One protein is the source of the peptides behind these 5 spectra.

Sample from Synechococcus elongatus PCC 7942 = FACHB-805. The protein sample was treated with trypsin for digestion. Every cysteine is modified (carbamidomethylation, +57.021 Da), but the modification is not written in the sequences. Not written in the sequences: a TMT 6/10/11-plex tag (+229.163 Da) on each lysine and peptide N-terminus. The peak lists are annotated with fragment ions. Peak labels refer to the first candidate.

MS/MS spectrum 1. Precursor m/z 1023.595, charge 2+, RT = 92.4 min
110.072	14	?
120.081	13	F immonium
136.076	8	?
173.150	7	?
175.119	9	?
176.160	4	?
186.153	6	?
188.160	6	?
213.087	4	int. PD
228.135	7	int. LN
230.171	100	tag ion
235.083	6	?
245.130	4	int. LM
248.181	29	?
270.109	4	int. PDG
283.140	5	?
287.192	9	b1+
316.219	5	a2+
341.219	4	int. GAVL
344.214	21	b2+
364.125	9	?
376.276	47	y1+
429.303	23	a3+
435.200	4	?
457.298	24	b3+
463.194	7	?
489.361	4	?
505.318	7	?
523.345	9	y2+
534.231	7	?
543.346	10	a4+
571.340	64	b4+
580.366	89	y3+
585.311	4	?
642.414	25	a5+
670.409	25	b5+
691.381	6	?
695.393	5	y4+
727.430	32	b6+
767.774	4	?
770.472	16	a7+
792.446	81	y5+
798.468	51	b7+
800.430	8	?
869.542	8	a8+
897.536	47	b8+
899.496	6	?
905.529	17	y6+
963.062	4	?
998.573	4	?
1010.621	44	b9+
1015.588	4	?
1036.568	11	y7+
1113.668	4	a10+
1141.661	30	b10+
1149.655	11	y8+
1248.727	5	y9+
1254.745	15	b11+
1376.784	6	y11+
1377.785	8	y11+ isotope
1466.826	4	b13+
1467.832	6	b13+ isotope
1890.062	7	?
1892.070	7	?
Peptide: GGLNVGAVLMLPDGFK, 99%

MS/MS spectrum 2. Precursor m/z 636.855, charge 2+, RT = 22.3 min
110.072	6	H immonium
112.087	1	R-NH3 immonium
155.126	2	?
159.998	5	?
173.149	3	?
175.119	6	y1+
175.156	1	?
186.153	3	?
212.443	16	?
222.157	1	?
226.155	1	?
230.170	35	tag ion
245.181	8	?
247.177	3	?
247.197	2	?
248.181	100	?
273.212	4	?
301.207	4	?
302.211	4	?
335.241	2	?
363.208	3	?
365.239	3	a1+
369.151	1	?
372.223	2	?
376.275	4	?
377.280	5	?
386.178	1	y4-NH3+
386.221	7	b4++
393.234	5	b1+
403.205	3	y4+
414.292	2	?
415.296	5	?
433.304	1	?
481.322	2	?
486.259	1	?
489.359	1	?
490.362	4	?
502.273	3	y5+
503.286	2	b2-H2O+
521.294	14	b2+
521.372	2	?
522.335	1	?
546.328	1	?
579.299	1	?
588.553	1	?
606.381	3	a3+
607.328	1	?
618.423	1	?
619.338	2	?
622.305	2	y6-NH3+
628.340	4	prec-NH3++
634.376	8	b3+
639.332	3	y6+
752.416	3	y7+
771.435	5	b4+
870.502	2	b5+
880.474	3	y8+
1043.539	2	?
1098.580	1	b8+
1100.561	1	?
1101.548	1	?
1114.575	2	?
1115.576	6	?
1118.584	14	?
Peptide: YQIHVGGNR, 99%

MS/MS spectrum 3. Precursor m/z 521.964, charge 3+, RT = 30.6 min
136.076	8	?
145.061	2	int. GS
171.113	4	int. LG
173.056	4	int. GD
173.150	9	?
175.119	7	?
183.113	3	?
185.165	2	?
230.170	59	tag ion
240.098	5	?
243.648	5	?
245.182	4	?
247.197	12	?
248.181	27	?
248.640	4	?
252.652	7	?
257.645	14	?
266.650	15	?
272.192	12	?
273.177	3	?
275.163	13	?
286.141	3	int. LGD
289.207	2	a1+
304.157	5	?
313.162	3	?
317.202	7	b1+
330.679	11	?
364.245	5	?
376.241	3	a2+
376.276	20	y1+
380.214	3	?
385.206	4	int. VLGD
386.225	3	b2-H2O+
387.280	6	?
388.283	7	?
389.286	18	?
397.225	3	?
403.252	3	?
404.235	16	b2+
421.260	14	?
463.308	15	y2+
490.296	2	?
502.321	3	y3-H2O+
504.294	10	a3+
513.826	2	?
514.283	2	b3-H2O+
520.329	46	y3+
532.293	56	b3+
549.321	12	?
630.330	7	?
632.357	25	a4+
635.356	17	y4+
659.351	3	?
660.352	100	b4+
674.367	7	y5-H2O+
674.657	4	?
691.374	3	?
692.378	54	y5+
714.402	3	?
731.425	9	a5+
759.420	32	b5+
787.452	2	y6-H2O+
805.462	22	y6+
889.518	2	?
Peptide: SSQQVLGDGSK, 99%

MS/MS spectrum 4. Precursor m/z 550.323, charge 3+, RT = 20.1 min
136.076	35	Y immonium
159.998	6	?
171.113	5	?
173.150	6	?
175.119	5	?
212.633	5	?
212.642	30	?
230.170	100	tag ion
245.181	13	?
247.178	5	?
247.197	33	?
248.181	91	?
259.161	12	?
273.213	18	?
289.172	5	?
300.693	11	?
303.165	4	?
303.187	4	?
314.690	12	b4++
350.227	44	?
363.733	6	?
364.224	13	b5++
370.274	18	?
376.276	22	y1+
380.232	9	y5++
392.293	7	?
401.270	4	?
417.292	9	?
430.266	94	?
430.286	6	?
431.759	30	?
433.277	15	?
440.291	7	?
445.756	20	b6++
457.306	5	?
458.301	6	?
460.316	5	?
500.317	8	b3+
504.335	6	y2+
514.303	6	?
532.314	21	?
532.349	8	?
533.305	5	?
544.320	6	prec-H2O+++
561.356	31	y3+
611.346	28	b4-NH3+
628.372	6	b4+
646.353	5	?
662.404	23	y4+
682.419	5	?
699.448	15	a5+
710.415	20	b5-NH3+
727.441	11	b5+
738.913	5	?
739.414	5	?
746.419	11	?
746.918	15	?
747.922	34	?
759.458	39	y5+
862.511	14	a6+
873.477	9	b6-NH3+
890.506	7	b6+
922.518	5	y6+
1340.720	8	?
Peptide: GRGQVYPTGQK, 99%

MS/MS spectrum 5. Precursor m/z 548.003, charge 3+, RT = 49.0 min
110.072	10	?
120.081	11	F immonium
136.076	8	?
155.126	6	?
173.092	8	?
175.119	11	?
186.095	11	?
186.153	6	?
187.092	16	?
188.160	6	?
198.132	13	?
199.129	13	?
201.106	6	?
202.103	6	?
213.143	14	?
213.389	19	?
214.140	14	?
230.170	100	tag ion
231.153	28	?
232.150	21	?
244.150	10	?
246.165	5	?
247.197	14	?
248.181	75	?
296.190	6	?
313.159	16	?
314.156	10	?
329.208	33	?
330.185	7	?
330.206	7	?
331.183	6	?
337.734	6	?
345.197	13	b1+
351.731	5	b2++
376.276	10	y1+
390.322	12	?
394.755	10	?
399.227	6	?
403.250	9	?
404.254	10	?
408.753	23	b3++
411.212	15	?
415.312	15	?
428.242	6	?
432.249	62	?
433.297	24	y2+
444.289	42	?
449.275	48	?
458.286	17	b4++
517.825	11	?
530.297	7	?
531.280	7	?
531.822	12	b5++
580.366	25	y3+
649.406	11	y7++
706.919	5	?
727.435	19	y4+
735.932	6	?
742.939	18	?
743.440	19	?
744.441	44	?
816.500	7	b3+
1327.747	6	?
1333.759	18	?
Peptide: DKNVFFGK, 99%

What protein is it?
Cytochrome f (petA, Q31NV8).

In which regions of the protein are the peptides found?
SSQQVLGDGSK (97-107), GGLNVGAVLMLPDGFK (108-123), DKNVFFGK (179-186), YQIHVGGNR (187-195), GRGQVYPTGQK (196-206).

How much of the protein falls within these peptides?
55 of 324 residues covered (17%).